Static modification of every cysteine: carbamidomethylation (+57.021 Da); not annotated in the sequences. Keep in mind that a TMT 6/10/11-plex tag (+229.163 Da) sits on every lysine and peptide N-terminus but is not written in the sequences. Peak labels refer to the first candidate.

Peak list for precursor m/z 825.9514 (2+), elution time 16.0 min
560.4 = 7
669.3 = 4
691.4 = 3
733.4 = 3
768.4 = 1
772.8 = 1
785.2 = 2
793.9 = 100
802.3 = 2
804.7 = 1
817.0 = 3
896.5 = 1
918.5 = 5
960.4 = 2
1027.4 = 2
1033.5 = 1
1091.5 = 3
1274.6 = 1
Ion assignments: 560.4 -> y3, 691.4 -> y4, 733.4 -> b4, 802.3 -> y5-17, 817.0 -> p-18^2, 918.5 -> y6, 1091.5 -> b7
Best match: M(ox)LQDVQMPSK
Confidence: 0.99
Theoretical neutral mass: 1649.8886 Da | Matched intensity: 18% | Bonds covered: 3 of 9 | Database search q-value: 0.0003 | Source protein: Dipeptidyl peptidase 4 (Dpp4, P28843) | Neutral mass: 1649.888 Da

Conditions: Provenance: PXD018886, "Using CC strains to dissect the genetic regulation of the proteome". Source organism: Mus musculus. Sample conditions: material: liver; strain: Collaborative Cross inbred strains (mixed); mixed: 10 Collaborative Cross mice of both sexes plus pooled reference channel. The proteins underwent trypsin digestion. Fragmentation was carried out by CID, with Orbitrap Fusion Lumos as the instrument. Fragment tolerance: 0.5 m/z.